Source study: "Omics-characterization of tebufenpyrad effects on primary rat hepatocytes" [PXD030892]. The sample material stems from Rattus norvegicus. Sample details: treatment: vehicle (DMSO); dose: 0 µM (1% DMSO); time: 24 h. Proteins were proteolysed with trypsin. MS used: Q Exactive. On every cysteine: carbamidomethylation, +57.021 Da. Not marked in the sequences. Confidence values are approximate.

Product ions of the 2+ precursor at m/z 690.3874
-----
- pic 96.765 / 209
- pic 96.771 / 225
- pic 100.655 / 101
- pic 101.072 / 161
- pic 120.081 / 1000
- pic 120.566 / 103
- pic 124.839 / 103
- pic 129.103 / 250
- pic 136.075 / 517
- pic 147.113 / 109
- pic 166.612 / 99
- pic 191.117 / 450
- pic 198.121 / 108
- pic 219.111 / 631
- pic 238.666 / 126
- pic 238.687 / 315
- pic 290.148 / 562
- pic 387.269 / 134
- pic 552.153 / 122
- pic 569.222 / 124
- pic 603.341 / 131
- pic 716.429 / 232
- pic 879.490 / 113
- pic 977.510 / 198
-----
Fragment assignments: 147.113: y1; 603.341: y6; 716.429: y7; 219.111: b2; 290.148: b3; 129.103: y1-18; 191.117: a2; 101.072: immonium Q; 120.081: immonium F
Ranking:
1. AFALNFLQTVAGK: 90%
Modified residues: none; Elemental formula: C65H102N16O17; Monoisotopic mass: 1378.7609 Da; Precursor error: -0.5 ppm; Share of listed intensity explained: 58%; Neutral mass: 1378.760 Da; Residues whose order the peaks leave open: A1-F2, L4-F6, Q8-G12